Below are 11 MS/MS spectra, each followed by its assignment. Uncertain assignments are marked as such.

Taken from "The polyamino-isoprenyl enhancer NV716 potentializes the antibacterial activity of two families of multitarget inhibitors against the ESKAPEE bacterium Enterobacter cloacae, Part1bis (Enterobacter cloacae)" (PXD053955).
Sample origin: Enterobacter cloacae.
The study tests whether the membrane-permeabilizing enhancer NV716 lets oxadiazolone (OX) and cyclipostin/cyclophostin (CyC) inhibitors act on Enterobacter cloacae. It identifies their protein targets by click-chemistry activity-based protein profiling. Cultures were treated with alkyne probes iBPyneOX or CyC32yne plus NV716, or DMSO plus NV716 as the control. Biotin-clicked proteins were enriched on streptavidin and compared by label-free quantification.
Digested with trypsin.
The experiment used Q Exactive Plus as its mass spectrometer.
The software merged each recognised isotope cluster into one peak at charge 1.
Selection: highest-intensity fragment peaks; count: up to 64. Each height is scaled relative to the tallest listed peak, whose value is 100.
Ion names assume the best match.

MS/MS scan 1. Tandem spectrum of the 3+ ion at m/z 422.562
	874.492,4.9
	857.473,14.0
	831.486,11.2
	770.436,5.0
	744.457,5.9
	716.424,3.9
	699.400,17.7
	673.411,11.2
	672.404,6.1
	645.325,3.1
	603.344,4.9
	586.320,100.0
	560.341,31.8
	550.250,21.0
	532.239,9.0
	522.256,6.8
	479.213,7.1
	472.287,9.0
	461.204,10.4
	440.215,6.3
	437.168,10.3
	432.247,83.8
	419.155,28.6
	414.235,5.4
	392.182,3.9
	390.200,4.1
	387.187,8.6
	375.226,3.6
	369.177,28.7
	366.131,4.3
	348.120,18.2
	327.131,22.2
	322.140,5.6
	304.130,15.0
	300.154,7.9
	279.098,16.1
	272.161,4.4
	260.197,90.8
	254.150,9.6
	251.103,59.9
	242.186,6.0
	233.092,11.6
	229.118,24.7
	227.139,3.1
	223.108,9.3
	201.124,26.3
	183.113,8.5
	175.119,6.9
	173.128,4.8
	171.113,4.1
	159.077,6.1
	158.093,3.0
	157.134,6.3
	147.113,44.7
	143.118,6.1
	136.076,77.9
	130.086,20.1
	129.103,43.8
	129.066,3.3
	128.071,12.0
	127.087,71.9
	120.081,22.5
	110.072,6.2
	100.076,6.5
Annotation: y(1) +K = 147.113, y(2) +L = 260.197, y(3) +D = 375.226, y(4) +G = 432.247, y(5) +K[Carbamyl] = 603.344, y(6) +L = 716.424, y(8) +SA = 874.492, b(2) +LD = 229.118, b(3) +Y = 392.182, b(4) +S = 479.213, b(5) +A = 550.250, y(1)-H2O = 129.103, y(1)-NH3 = 130.086, y(2)-H2O = 242.186, y(4)-H2O = 414.235, y(5)-NH3 = 586.320, y(6)-NH3 = 699.400, y(7)-NH3 = 770.436, y(8)-NH3 = 857.473, b(4)-H2O = 461.204, b(5)-H2O = 532.239, b(6)-H2O = 645.325, a(2) = 201.124, a(5) = 522.256, internal-SA = 159.077, internal-YS-CO = 223.108, internal-YS-H2O = 233.092, internal-YS = 251.103, internal-SAL-H2O = 254.150, internal-SAL = 272.161, internal-DY = 279.098, internal-YSA-H2O = 304.130, internal-YSA = 322.140, internal-DYS-H2O = 348.120, internal-DYS = 366.131, internal-DYSA = 437.168, immonium Y = 136.076
Peptide matches:
#1 LDYSALK[Carbamyl]GDLK (prob. 90%)
Elemental formula: C56H92N14O19
Bond coverage: 9 of 10
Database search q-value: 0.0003
Residues whose order the peaks leave open: L1-D2

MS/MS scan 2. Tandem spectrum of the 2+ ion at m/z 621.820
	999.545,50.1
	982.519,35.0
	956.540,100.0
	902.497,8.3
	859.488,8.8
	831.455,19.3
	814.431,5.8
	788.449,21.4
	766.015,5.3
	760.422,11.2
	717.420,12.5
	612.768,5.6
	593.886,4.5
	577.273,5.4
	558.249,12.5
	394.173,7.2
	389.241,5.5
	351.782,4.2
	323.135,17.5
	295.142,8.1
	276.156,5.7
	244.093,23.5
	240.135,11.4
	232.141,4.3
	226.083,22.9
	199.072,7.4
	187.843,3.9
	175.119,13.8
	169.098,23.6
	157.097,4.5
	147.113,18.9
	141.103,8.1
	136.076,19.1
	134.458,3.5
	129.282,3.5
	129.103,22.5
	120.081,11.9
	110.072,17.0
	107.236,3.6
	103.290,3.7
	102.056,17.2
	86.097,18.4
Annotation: y(1) +K = 147.113, y(2) +E = 276.156, y(3) +I = 389.241, y(6) +AK[Carbamyl]E = 760.422, y(7) +A = 831.455, y(8) +A = 902.497, y(9) +P = 999.545, b(2) +EN = 244.093, y(1)-H2O = 129.103, y(7)-NH3 = 814.431, y(9)-NH3 = 982.519, b(2)-H2O = 226.083, b(3)-H2O = 323.135, b(4)-H2O = 394.173, a(1) = 102.056, internal-PA-CO = 141.103, internal-PA = 169.098, internal-PAA = 240.135, immonium L/I = 86.097
Peptide matches:
#1 ENPAAAK[Carbamyl]EIEK (prob. 85%)
Elemental formula: C52H87N15O20
Bond coverage: 7 of 10
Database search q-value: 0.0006
Residues whose order the peaks leave open: E1-N2, A6-E8

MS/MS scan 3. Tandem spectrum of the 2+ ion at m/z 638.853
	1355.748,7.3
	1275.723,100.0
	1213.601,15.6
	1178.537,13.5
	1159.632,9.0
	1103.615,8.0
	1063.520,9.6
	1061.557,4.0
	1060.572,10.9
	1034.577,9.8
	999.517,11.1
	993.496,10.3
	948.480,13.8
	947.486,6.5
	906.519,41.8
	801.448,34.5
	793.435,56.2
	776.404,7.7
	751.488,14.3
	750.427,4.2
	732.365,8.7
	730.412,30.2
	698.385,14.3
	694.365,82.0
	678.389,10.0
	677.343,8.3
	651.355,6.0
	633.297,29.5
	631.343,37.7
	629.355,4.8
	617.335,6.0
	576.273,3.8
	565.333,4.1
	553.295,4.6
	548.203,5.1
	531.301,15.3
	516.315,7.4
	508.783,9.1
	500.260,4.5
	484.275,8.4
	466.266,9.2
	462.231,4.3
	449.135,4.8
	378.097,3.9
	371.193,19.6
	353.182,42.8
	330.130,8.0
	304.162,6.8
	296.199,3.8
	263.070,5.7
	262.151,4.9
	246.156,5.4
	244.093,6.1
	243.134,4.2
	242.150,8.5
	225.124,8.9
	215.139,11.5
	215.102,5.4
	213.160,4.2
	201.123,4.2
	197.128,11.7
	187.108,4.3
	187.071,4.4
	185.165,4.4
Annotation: y(2) +AR = 246.156, y(4) +NK[Carbamyl] = 531.301, y(5) +Y = 694.365, y(6) +V = 793.435, y(7) +L = 906.519, y(8) +Q = 1034.577, b(2) +EL = 243.134, b(3) +Q = 371.193, b(4) +L = 484.275, y(5)-NH3 = 677.343, y(6)-NH3 = 776.404, b(2)-H2O = 225.124, b(3)-H2O = 353.182, b(4)-H2O = 466.266, b(5)-H2O = 565.333, a(2) = 215.139
Peptide matches:
#1 ELQLVYNK[Carbamyl]AR (prob. 90%)
Elemental formula: C56H93N17O17
Bond coverage: 6 of 9
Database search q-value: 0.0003
Residues whose order the peaks leave open: E1-L2, N7-K8, A9-R10

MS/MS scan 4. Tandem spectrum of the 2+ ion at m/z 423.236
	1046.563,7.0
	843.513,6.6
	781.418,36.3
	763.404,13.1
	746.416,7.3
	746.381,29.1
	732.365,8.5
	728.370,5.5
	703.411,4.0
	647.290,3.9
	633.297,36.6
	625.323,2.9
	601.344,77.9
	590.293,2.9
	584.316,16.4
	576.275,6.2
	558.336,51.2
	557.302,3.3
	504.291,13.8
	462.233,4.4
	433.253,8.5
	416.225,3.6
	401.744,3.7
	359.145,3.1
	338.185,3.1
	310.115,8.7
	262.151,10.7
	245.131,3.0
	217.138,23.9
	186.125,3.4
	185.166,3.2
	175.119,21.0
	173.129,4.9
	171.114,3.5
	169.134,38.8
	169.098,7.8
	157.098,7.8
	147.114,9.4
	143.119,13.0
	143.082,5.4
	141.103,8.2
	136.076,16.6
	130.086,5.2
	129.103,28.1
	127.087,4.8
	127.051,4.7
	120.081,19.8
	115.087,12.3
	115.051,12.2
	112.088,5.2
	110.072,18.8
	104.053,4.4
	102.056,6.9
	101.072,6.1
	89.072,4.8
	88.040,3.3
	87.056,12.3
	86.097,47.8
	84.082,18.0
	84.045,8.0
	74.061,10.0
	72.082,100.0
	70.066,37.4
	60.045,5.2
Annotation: y(1) +R = 175.119, y(3) +SK[Carbamyl] = 433.253, y(4) +A = 504.291, y(5) +P = 601.344, b(2) +LM = 245.131, y(3)-NH3 = 416.225, y(5)-NH3 = 584.316, a(2) = 217.138, immonium S = 60.045, immonium P = 70.066, immonium L/I = 86.097, immonium M = 104.053, immonium R-NH3 = 112.088
Peptide matches:
#1 LMPASK[Carbamyl]R (prob. 90%)
Elemental formula: C35H64N12O10S
Bond coverage: 4 of 6
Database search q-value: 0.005
Residues whose order the peaks leave open: L1-M2, S5-K6

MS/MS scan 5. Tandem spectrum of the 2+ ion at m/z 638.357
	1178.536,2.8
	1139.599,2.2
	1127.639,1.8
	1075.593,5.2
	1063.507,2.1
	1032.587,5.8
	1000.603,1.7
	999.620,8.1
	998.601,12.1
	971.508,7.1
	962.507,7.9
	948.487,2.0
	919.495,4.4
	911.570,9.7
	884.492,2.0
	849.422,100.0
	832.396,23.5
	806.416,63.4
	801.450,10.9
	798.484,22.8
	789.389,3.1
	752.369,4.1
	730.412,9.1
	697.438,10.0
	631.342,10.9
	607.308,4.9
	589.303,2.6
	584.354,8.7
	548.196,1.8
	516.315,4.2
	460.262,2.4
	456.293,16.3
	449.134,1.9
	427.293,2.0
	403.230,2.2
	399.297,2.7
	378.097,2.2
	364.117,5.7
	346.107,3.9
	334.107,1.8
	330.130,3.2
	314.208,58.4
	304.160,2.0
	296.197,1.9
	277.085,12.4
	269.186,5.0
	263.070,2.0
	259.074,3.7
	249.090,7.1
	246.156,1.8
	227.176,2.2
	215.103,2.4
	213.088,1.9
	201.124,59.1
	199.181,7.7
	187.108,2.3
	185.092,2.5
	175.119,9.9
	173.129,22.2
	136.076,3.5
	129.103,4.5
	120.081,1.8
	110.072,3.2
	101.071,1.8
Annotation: y(1) +R = 175.119, y(3) +NK[Carbamyl] = 460.262, y(4) +E = 589.303, y(5) +Y = 752.369, y(6) +P = 849.422, y(7) +I = 962.507, y(8) +L = 1075.593, b(2) +TV = 201.124, b(3) +L = 314.208, b(4) +I = 427.293, y(6)-NH3 = 832.396, b(3)-H2O = 296.197, a(2) = 173.129, a(4) = 399.297, internal-LI-CO = 199.181, internal-LI = 227.176, immonium Y = 136.076
Peptide matches:
#1 TVLIPYENK[Carbamyl]R (prob. 90%)
Elemental formula: C57H94N16O17
Bond coverage: 7 of 9
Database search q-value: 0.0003
Residues whose order the peaks leave open: T1-V2, N8-K9

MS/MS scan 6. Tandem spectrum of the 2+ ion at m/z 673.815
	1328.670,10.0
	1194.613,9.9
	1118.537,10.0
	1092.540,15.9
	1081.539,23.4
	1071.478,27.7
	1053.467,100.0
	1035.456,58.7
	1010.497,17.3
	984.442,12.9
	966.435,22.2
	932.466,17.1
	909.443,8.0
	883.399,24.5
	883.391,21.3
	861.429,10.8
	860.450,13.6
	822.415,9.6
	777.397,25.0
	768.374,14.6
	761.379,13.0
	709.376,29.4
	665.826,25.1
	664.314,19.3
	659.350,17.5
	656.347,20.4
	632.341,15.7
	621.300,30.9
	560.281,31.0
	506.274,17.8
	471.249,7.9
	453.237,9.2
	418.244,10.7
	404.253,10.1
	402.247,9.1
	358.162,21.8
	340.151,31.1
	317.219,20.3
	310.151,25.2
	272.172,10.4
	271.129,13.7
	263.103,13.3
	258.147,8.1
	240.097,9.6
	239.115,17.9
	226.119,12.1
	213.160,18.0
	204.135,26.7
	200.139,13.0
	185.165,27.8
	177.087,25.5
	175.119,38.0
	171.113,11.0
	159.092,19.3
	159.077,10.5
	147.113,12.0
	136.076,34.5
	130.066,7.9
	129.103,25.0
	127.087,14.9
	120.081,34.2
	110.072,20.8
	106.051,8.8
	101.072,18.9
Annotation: y(1) +S = 106.051, y(2) +A = 177.087, b(2) +TH = 239.115, b(3) +A = 310.151, b(5) +PV = 506.274, b(6) +D = 621.300, b(7) +F = 768.374, b(8) +D = 883.391, b(9) +T = 984.442, b(10) +S = 1071.478, y(2)-H2O = 159.077, y(3)-H2O = 258.147, b(9)-H2O = 966.435, b(10)-H2O = 1053.467, immonium H = 110.072, immonium F = 120.081
Peptide matches:
#1 THAPVDFDTSVAS (prob. 99%)
Elemental formula: C58H87N15O22
Bond coverage: 10 of 12
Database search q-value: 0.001
Residues whose order the peaks leave open: T1-H2, P4-V5

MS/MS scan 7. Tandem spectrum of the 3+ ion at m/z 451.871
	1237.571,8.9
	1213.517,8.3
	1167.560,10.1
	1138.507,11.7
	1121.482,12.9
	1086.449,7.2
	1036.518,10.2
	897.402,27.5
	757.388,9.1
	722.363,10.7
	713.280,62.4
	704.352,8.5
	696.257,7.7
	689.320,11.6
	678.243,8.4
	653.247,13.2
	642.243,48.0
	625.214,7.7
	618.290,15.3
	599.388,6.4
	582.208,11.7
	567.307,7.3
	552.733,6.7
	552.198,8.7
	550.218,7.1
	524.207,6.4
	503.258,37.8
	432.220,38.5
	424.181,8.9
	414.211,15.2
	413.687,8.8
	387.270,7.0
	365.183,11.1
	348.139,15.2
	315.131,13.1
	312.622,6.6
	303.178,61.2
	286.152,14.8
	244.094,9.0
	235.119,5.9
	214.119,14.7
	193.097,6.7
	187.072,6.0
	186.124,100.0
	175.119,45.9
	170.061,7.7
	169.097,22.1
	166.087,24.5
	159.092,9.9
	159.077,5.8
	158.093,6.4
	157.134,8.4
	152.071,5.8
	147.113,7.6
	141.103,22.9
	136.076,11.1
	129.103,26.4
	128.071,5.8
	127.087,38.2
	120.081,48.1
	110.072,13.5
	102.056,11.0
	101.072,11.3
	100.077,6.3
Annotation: y(1) +R = 175.119, y(2) +Q = 303.178, y(3) +E = 432.220, y(4) +A = 503.258, y(5) +D[Cation:Al] = 642.243, y(6) +A = 713.280, y(7)²⁺ +I = 413.687, y(8) +A = 897.402, b(2) +NV = 214.119, y(1)-NH3 = 158.093, y(2)-NH3 = 286.152, y(3)-H2O = 414.211, y(5)-NH3 = 625.214, y(5)-H2O²⁺ = 312.622, y(6)-NH3 = 696.257, y(6)-H2O²⁺ = 348.139, a(2) = 186.124, internal-DA-CO = 159.077, internal-DA = 187.072, internal-QD = 244.094, internal-QDA = 315.131, immonium Q = 101.072, immonium E = 102.056
Peptide matches:
#1 NVQDAIADAEQR with an aluminium ion in place of three protons (+23.958 Da) (unlocalised) (prob. 90%)

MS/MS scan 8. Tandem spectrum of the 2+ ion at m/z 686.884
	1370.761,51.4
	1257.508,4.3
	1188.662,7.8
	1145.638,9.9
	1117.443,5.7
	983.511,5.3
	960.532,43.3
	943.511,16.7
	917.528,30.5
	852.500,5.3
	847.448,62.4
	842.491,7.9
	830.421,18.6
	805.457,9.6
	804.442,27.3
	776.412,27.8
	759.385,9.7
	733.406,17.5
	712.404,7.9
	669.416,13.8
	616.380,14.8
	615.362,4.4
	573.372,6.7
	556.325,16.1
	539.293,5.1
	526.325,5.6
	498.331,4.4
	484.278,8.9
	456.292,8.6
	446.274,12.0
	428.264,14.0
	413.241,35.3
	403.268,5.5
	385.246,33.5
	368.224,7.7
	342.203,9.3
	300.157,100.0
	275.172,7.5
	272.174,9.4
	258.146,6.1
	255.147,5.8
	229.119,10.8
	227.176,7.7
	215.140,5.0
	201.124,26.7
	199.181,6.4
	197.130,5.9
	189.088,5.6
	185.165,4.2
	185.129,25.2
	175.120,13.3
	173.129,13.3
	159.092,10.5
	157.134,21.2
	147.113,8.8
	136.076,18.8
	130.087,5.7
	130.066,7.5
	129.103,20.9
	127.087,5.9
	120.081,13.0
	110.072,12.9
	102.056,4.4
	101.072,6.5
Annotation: y(1) +K = 147.113, y(2) +Q = 275.172, y(3) +K[Carbamyl] = 446.274, y(5) +GL = 616.380, y(6) +C[Carbamidomethyl] = 776.412, y(7) +A = 847.448, y(8) +L = 960.532, b(2) +LA = 185.129, b(3) +D = 300.157, b(4) +I = 413.241, b(5) +L = 526.325, y(1)-H2O = 129.103, y(1)-NH3 = 130.087, y(2)-NH3 = 258.146, y(3)-H2O = 428.264, y(6)-NH3 = 759.385, y(7)-NH3 = 830.421, y(8)-NH3 = 943.511, a(2) = 157.134, a(4) = 385.246, a(5) = 498.331, internal-IL-CO = 199.181, internal-DI-CO = 201.124, internal-IL = 227.176, internal-DI = 229.119, internal-DIL = 342.203, immonium Q = 101.072
Peptide matches:
#1 LADILAC[Carbamidomethyl]GLK[Carbamyl]QK (prob. 90%)
Elemental formula: C59H105N17O18S
Bond coverage: 9 of 11
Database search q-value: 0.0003
Residues whose order the peaks leave open: L1-A2, G8-L9

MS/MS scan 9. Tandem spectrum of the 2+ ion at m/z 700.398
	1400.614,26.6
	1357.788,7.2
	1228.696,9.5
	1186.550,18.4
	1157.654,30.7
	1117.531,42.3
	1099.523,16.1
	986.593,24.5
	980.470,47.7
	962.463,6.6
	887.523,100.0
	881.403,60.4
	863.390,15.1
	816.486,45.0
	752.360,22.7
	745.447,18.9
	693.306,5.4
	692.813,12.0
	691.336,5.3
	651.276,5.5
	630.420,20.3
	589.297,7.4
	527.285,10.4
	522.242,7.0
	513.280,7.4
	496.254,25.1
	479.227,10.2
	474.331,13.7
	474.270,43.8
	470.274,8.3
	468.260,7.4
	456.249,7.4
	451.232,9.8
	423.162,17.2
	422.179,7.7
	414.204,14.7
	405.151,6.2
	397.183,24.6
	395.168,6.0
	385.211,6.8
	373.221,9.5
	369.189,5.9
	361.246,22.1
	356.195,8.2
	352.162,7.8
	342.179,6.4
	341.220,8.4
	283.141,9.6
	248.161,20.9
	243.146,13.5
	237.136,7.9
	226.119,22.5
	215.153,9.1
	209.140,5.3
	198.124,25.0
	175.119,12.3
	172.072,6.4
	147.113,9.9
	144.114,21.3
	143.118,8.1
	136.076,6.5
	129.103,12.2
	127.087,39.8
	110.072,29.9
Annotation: y(1) +K = 147.113, y(2) +T = 248.161, y(3) +I = 361.246, y(4) +I = 474.331, y(6) +GV = 630.420, y(7) +D = 745.447, y(8) +A = 816.486, y(9) +A = 887.523, y(10) +V = 986.593, y(12) +GN = 1157.654, y(13) +A = 1228.696, b(2) +K[Carbamyl]A = 243.146, b(5) +GNV = 513.280, y(1)-H2O = 129.103, b(2)-NH3 = 226.119, b(3)-NH3 = 283.141, b(4)-NH3 = 397.183, b(5)-NH3 = 496.254, a(1) = 144.114, a(2) = 215.153, internal-GN = 172.072, internal-AGNV = 342.179, internal-NVAA = 356.195, internal-DGVI = 385.211
Peptide matches:
#1 K[Carbamyl]AGNVAADGVIITK (prob. 90%)
Elemental formula: C60H106N18O20
Bond coverage: 11 of 13
Residues whose order the peaks leave open: G3-N4, G9-V10

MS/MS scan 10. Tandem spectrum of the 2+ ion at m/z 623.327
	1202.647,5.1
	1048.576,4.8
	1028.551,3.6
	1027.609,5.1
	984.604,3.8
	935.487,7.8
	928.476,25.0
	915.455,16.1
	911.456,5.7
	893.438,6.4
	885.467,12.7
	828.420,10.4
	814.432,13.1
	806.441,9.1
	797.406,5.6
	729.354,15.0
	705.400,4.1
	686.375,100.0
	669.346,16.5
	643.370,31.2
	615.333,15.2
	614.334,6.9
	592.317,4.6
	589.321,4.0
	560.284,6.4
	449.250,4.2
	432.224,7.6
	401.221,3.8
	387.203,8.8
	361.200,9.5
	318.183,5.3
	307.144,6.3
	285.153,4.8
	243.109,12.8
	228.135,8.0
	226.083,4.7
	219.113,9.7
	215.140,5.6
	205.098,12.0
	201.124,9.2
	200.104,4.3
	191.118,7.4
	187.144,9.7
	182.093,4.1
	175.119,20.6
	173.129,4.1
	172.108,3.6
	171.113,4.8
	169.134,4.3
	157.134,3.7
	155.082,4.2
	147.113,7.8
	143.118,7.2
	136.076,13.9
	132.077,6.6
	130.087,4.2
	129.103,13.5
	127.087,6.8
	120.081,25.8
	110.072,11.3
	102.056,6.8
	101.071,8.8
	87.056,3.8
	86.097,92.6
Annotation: y(1) +R = 175.119, y(2) +W = 361.200, y(4) +GK[Carbamyl] = 589.321, y(5) +P = 686.375, y(6) +Q = 814.432, y(7) +N = 928.476, b(2) +FG = 205.098, b(3) +I = 318.183, b(4) +N = 432.224, b(5) +Q = 560.284, b(8) +PGK[Carbamyl] = 885.467, y(5)-NH3 = 669.346, y(6)-NH3 = 797.406, y(7)-NH3 = 911.456, internal-PG-CO = 127.087, internal-GI-CO = 143.118, internal-PG = 155.082, internal-GI = 171.113, internal-IN = 228.135, internal-NQ = 243.109, immonium L/I = 86.097, immonium N = 87.056, immonium Q = 101.071, immonium F = 120.081
Peptide matches:
#1 FGINQPGK[Carbamyl]WR (prob. 90%)
Elemental formula: C57H84N18O14
Bond coverage: 7 of 9
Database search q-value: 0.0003
Residues whose order the peaks leave open: F1-G2, G7-K8

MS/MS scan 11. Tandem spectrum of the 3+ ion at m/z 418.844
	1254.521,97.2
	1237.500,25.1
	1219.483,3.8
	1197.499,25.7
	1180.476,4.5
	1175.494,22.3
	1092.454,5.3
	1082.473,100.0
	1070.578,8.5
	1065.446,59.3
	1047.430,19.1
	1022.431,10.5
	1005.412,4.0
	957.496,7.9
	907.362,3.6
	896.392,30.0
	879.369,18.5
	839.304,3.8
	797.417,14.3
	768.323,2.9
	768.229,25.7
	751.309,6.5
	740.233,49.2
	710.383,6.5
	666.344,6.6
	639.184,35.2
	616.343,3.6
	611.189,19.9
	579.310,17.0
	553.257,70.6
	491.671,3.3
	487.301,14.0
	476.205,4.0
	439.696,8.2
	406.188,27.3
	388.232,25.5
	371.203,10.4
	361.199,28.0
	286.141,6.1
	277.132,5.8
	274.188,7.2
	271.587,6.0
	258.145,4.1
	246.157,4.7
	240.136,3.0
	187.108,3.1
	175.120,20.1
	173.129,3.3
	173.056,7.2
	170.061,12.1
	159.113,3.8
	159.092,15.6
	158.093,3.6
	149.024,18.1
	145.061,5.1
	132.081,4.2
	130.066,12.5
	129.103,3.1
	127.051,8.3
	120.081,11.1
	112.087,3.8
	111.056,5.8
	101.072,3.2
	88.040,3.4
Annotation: nothing assigned
Peptide matches: no peptide assigned